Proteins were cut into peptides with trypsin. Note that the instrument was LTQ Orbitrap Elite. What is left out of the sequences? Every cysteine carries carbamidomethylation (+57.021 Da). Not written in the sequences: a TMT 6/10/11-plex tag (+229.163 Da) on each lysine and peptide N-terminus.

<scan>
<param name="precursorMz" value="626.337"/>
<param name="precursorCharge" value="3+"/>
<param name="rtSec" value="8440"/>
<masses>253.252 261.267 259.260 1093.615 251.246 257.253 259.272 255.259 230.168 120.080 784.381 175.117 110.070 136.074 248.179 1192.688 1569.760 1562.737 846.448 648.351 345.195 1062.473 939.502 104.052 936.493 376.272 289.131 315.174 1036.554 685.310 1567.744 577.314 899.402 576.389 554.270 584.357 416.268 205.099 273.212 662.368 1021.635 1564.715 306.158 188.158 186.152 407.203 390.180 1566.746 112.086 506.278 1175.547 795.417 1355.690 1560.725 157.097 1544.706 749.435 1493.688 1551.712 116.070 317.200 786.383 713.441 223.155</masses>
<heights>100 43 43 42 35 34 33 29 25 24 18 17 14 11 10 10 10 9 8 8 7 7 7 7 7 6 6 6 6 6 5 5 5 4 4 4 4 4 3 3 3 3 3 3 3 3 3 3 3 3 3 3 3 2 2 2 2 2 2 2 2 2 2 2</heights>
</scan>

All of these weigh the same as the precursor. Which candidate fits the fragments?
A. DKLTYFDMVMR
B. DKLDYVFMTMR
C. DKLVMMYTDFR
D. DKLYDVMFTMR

DKLYDVMFTMR (D). b and y ions with a match: 5 for A, 10 for B, 4 for C and 13 for D.

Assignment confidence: 99%
Interpreted peaks: immonium M at 104.052; immonium R-NH3 at 112.086; immonium F at 120.080; immonium Y at 136.074; y1 at 175.117; whole tag at 230.168; y2-NH3 at 289.131; y2 at 306.158; a1 at 317.200; b1 at 345.195; y3-NH3 at 390.180; y3 at 407.203; y4 at 554.270; b7^2 at 662.368; y5 at 685.310; KLYD internal at 749.435; y6 at 784.381; y7 at 899.402; y8 at 1062.473; b5 at 1093.615; y9 at 1175.547; b6 at 1192.688